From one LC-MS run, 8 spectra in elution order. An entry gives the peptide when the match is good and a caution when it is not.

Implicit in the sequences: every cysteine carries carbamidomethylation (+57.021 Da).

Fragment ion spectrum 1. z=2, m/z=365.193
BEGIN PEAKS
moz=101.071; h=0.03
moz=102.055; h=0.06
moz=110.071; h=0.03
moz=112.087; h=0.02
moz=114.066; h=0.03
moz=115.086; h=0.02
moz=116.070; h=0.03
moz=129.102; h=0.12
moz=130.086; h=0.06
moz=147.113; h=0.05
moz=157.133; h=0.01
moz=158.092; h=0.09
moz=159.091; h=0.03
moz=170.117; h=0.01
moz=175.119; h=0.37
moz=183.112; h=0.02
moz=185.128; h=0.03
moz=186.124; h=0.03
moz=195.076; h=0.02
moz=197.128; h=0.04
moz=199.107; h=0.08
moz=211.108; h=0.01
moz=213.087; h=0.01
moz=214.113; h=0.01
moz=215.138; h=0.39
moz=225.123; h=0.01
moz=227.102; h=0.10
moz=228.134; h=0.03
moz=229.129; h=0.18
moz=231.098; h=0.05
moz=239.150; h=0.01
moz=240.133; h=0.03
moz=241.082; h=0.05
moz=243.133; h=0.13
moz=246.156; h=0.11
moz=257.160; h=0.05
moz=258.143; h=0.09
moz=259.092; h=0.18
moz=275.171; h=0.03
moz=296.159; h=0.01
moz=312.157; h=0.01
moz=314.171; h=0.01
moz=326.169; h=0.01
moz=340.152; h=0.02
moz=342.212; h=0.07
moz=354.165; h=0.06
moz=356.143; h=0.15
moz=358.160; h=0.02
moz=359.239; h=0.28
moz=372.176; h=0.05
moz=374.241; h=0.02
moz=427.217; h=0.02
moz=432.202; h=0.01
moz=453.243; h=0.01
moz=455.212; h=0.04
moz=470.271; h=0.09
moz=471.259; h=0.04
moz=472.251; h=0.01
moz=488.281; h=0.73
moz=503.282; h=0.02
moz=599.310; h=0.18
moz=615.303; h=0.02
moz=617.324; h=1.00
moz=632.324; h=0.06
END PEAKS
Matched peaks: no assignments
Call: no reliable match

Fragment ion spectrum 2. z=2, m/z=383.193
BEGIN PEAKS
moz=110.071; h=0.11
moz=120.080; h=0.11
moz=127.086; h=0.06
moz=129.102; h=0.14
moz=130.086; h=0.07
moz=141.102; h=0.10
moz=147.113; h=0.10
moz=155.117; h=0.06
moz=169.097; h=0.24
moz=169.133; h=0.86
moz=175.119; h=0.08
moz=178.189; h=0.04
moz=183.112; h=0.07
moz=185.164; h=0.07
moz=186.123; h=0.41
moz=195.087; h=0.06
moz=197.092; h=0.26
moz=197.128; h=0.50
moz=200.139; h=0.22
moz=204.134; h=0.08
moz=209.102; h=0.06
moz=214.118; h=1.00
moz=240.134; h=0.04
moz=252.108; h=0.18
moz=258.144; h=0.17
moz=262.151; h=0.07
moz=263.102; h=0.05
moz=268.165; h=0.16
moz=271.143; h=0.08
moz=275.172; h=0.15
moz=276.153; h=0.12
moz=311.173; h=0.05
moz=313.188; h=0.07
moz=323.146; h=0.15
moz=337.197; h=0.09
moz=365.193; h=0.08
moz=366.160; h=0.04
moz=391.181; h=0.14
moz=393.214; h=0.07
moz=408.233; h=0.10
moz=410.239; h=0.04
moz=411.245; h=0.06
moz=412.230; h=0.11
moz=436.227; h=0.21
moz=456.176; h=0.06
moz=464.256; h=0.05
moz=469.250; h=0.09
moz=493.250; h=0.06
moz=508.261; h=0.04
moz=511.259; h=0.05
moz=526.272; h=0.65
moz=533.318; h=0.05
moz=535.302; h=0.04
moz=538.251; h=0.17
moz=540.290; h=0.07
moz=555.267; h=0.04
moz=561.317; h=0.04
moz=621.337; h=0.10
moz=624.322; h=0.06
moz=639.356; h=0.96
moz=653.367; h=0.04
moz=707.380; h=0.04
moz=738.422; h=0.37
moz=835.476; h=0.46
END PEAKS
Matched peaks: no assignments
Call: none found

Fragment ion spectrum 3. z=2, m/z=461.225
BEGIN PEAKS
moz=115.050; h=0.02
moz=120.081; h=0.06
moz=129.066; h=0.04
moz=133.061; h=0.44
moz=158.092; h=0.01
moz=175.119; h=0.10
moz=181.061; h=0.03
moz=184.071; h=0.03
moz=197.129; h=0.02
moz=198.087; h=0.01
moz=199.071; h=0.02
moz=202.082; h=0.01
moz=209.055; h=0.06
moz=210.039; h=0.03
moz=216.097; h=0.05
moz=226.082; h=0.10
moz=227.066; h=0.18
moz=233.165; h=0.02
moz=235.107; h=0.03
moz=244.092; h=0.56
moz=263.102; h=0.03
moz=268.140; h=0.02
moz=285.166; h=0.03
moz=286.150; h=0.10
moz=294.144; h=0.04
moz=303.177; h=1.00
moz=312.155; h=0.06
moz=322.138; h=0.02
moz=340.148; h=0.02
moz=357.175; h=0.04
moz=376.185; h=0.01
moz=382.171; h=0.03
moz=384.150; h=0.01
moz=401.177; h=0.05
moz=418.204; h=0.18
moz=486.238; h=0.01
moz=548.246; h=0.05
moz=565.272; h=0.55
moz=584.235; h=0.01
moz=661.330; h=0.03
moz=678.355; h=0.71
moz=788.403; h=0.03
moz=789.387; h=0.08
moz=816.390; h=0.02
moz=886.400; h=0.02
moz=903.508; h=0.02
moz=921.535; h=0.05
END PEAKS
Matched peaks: 120.081: immonium F, 158.092: y(1)-NH3+, 175.119: y(1)+, 216.097: a(2)+, 226.082: b(2)-H2O+, 227.066: b(2)-NH3+, 244.092: b(2)+, 340.148: b(3)-NH3+, 357.175: b(3)+, 401.177: y(4)-NH3+, 418.204: y(4)+, 486.238: b(4)-H2O+, 548.246: y(5)-NH3+, 565.272: y(5)+, 661.330: y(6)-NH3+, 678.355: y(6)+
Call: ENIFGEGR
Match probability: 75%
Next best: something else (25%)

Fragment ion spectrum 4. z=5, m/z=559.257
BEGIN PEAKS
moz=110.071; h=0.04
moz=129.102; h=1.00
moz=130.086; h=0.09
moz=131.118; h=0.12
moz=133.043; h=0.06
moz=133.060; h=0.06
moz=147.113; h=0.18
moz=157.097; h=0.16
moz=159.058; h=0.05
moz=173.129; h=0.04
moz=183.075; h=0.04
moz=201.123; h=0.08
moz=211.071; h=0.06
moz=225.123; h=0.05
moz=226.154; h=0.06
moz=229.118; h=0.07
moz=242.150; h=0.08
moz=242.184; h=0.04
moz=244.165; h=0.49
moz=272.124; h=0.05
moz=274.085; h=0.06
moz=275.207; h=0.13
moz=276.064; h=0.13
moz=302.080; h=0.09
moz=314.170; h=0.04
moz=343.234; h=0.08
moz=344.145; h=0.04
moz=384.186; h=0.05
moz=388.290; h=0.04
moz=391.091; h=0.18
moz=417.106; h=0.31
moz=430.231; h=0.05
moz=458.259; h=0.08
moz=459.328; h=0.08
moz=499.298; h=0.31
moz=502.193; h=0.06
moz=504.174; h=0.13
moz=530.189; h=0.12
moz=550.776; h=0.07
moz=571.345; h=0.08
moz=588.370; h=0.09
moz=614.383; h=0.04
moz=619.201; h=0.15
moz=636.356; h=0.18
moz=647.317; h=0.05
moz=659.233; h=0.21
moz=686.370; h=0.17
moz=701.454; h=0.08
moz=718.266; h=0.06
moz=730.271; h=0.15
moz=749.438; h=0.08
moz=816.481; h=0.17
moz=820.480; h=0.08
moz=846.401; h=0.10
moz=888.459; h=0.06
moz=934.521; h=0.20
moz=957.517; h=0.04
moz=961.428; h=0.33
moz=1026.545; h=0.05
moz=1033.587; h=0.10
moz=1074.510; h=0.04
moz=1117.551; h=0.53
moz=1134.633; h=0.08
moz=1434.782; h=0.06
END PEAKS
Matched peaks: no assignments
Call: unidentified

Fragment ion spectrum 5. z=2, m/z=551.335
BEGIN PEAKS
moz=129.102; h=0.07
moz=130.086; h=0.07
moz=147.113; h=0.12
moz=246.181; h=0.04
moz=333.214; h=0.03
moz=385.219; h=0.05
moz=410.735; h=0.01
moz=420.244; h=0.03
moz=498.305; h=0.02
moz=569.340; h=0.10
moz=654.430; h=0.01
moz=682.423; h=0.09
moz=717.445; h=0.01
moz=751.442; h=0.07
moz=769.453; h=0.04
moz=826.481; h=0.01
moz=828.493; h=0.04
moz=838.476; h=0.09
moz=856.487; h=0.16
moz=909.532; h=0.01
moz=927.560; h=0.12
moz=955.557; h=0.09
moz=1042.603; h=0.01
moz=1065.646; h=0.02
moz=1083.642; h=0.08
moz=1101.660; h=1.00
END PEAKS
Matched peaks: 129.102: y(1)-H2O+, 130.086: y(1)-NH3+, 147.113: y(1)+, 246.181: y(2)+, 333.214: y(3)+, 498.305: b(5)+, 569.340: b(6)+, 751.442: b(8)-H2O+, 769.453: b(8)+, 828.493: a(9)+, 838.476: b(9)-H2O+, 856.487: b(9)+, 927.560: a(10)+, 955.557: b(10)+, 1101.660: parent+
Call: AQKAVASLSVK
Match probability: 90%
Calculated mass: 1100.6554 Da
Order taken from the database: A1-V5, S7-L8

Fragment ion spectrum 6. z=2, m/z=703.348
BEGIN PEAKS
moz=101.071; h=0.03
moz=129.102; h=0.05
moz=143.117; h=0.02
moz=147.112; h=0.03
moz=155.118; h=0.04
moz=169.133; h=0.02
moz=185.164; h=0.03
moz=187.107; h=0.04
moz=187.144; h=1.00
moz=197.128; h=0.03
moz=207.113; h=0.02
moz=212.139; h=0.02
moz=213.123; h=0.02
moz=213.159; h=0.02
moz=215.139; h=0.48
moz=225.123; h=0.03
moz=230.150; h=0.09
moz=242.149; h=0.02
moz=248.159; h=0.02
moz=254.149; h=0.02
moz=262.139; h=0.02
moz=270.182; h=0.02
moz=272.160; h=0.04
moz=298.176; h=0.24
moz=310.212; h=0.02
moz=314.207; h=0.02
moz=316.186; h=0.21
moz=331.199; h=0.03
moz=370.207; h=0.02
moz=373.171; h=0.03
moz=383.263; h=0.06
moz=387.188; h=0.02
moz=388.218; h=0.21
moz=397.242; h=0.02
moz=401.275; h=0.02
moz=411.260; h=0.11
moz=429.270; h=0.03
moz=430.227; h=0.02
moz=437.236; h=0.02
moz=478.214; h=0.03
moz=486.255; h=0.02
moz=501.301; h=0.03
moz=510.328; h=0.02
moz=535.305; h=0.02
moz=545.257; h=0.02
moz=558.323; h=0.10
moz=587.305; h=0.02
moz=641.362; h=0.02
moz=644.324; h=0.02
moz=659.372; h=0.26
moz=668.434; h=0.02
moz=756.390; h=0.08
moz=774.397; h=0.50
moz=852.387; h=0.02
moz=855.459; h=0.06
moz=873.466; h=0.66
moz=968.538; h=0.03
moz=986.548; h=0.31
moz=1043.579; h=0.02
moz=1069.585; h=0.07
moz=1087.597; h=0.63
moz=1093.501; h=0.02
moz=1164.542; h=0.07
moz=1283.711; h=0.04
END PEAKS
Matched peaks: no assignments
Call: no peptide assigned

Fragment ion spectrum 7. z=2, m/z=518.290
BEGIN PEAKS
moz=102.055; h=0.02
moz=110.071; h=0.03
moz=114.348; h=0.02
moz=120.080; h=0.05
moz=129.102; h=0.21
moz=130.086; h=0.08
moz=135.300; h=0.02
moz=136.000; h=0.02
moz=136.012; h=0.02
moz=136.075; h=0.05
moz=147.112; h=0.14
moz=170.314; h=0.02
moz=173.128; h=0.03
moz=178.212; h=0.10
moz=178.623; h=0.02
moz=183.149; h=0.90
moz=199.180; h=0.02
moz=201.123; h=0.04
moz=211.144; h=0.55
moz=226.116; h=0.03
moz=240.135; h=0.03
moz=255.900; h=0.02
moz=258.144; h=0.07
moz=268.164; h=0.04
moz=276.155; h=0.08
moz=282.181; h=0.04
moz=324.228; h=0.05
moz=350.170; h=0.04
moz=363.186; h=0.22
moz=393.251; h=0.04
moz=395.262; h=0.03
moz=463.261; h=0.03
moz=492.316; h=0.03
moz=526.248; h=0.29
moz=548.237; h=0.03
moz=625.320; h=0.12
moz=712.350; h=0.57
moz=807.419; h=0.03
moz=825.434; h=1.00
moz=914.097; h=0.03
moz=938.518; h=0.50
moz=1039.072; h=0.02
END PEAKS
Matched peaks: no assignments
Call: none found

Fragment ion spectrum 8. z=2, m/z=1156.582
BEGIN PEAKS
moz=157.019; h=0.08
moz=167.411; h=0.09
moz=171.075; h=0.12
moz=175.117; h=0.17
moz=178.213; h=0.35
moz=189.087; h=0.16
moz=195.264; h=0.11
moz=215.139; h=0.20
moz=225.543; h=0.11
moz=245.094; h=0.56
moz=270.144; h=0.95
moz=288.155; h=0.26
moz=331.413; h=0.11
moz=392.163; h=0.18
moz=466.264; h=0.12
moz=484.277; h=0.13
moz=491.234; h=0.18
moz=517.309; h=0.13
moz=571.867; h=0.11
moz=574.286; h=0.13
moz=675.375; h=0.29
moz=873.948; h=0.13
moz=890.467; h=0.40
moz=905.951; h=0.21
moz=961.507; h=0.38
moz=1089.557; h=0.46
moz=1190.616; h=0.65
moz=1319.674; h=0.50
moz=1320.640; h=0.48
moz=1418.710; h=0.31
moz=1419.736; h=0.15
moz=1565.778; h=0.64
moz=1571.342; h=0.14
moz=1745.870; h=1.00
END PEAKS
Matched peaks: no assignments
Call: no reliable match

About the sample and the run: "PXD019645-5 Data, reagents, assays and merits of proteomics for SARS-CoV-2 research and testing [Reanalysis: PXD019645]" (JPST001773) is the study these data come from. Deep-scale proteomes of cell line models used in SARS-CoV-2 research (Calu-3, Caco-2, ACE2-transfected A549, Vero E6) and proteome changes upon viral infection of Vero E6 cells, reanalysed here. Proteins were digested with trypsin. Mass spectrometer: Orbitrap Fusion Lumos.